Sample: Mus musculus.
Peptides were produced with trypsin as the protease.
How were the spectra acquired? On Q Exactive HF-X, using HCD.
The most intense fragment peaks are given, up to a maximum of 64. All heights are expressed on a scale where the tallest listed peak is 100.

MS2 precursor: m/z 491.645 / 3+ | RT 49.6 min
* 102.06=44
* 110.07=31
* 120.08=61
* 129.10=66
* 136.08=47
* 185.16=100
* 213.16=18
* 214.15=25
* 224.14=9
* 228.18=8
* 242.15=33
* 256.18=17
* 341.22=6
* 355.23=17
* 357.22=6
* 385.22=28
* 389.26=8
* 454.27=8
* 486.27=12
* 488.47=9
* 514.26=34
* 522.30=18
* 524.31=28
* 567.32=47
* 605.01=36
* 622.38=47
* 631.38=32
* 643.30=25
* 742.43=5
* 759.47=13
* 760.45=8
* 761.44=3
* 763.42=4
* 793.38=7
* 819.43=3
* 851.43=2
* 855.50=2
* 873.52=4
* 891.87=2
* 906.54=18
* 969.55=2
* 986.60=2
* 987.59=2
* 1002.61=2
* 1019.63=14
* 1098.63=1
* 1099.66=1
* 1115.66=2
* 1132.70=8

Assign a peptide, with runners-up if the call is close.
* VIQLLFKEINKK	0.99

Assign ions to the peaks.
E immonium	102.06
F immonium	120.08
y(1)-H2O	129.10
a(2)	185.16
b(2)	213.16
b(3)	341.22
internal IQL	355.23
y(3)	389.26
y(10)-NH3 2+	622.38
y(5)	631.38
y(6)	759.47
y(7)	906.54
y(8)-NH3	1002.61
y(8)	1019.63
y(9)-NH3	1115.66
y(9)	1132.70

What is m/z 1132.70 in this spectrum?
That's y(9) at m/z 1132.70, in other words the last 9 residues (LLFKEINKK), charge 1+.

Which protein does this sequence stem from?
Chromosome-associated kinesin KIF4 (Kif4, P33174), residues 118 to 129.